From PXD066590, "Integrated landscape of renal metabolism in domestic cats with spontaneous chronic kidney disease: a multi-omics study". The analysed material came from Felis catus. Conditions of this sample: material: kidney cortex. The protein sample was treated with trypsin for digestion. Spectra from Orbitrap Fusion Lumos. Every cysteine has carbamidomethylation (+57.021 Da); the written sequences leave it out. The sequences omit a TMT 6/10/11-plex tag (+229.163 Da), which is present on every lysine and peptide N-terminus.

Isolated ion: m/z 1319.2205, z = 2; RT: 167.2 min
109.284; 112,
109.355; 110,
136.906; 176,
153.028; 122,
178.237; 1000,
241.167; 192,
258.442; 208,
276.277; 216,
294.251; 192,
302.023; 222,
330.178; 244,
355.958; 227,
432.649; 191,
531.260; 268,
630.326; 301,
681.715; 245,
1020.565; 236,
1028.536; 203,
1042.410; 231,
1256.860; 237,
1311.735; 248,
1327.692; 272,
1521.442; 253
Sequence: DDAVALVDVIAPPDFILDSPIGR
Confidence: toss-up
Other candidates: none found
Interpreted peaks:
| m/z | ion |
|---|---|
| 531.260 | b3 |
| 630.326 | b4 |
| 1028.536 | b8 |
| 1311.735 | b11 |